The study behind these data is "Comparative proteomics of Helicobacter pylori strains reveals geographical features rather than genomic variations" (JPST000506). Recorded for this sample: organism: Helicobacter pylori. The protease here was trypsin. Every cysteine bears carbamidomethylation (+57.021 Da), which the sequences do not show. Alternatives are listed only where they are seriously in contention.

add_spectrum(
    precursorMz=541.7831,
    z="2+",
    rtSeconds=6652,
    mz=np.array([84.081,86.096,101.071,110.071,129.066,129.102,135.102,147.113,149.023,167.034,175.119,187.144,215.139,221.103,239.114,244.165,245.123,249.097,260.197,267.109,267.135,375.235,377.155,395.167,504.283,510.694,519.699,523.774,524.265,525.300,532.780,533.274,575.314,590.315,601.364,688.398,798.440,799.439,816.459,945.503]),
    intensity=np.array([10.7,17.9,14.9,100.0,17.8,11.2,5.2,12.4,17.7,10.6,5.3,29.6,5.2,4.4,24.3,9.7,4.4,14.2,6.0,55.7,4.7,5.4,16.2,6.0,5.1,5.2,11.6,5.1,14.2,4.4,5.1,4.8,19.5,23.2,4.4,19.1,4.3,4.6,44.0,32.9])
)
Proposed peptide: HEQIAEISR
Certainty: confident
Modifications: none
Elemental formula: C45H75N15O16
Calculated mass: 1081.5516 Da
Species: Helicobacter pylori
Stretches of unproven order: A5-E6, I7-S8
Annotated peaks:
86.096,Imm-L/I
101.071,Imm-Q
110.071,Imm-H
175.119,y1+
239.114,a2+
245.123,y2-NH3+
249.097,b2-H2O+
267.109,b2+
375.235,y3+
377.155,b3-H2O+
395.167,b3+
532.780,prec-H2O++
533.274,prec-NH3++
575.314,y5+
688.398,y6+
798.440,y7-H2O+
816.459,y7+
945.503,y8+